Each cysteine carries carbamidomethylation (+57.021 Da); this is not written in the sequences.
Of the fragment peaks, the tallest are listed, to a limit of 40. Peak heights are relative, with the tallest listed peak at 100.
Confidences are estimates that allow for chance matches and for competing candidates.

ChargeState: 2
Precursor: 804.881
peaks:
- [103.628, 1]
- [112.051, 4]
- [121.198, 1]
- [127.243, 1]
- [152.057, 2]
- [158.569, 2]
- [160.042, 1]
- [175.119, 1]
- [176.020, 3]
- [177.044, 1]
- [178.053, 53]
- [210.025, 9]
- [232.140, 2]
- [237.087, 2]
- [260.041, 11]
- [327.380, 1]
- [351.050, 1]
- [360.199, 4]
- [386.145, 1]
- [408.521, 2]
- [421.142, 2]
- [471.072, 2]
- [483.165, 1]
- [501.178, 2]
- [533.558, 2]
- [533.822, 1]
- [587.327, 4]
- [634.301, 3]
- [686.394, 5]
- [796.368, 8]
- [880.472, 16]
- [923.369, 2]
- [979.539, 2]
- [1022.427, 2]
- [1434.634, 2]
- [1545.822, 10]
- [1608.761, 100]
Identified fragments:
ion	m/z
y1	175.119
y2	232.140
y4	360.199
y6	587.327
y7	686.394
y9	880.472
y10	979.539
b5	501.178
b9	923.369
b10	1022.427
b15	1434.634
b5-18	483.165
precursor-17^2	796.368
precursor	1608.761
Candidate sequences:
1. (pyro)-QMGNSEVGHVNLGAGR, 0.99
Formula: C65H105N23O23S
Matched intensity: 56%
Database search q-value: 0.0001
From protein: 2,3-bisphosphoglycerate-independent phosphoglycerate mutase (gpmI, Q8XDE9)

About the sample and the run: Sample: Escherichia coli. Conditions of this sample: strain: chi1488 (minicell-producing); material: minicells (cell poles); extract: anti-GFP pull-down of MS2-GFP-bound RNA, on-bead tryptic digest. Digestion protease: trypsin. MS/MS acquired on Q Exactive Plus. Processing: isotope clusters collapsed and converted to charge 1; other peaks left as measured.